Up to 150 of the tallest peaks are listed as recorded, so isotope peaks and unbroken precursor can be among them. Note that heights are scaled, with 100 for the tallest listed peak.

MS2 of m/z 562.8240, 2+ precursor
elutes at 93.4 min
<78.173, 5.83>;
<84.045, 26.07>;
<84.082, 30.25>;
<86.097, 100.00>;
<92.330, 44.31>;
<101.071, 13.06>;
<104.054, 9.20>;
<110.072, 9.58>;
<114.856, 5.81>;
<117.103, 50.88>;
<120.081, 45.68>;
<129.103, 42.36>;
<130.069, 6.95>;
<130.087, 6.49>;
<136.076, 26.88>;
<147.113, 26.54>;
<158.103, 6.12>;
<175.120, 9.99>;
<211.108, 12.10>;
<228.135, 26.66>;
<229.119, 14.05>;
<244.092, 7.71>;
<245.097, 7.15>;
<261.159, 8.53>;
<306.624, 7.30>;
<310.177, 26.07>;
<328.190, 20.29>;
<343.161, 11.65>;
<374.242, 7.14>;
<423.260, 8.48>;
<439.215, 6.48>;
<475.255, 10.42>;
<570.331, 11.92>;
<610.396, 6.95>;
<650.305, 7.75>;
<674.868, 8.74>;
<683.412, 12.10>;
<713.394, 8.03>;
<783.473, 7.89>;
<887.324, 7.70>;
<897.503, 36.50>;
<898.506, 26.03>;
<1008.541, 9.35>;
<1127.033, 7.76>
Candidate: VQDVLFLYK (confidence 99%)
Elemental formula: C55H85N11O14
Calculated mass: 1123.6277 Da
Error: +5.1 ppm
Intensity explained: 67%
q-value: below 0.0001
Order taken from the database: V1-Q2
Ion assignments: 84.045 = immonium Q-NH3, 84.082 = immonium K-NH3, 86.097 = immonium L/I, 101.071 = immonium Q, 120.081 = immonium F, 129.103 = y1-H2O, 130.087 = y1-NH3, 136.076 = immonium Y, 147.113 = y1, 211.108 = b2-NH3, 228.135 = b2, 244.092 = internal QD, 261.159 = internal LF, 310.177 = y2, 343.161 = b3, 374.242 = internal LFL, 423.260 = y3, 475.255 = internal DVLF, 570.331 = y4, 683.412 = y5, 897.503 = y7, 898.506 = y7 M+1, 1008.541 = y8-NH3

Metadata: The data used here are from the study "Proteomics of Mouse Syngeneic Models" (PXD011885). The sample was taken from Mus musculus. Proteolysis: trypsin. The spectra come from Q Exactive, and fragmentation was by HCD.